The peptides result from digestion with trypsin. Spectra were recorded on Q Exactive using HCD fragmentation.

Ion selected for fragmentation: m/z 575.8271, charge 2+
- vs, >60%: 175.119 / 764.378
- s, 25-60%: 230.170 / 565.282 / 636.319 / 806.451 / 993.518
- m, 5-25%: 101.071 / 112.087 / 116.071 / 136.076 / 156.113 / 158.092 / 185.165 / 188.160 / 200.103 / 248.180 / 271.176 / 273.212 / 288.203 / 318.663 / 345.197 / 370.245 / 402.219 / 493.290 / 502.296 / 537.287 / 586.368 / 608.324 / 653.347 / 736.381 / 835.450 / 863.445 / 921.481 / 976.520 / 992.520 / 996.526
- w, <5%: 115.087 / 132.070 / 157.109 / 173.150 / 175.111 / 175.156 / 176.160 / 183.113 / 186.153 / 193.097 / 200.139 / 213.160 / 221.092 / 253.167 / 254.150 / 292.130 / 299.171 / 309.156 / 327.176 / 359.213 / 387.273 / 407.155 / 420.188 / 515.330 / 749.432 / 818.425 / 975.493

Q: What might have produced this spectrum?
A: [TMT6plex]-DGYAQVLR
Conf.: very high, 99%
Could also be: nothing close

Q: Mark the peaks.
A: 175.119 y1, 288.203 y2, 387.273 y3, 515.330 y4, 586.368 y5, 749.432 y6, 806.451 y7, 345.197 b1, 402.219 b2, 565.282 b3, 636.319 b4, 764.378 b5, 863.445 b6, 157.109 y1-H2O, 158.092 y1-NH3, 271.176 y2-NH3, 370.245 y3-NH3, 537.287 a3, 608.324 a4, 736.381 a5, 835.450 a6, 185.165 VL-CO internal, 193.097 GY-CO internal, 200.103 AQ internal, 213.160 VL internal, 221.092 GY internal, 292.130 GYA internal, 299.171 AQV internal, 420.188 GYAQ internal, 101.071 imm Q, 112.087 imm R-NH3, 136.076 imm Y, 230.170 cleaved tag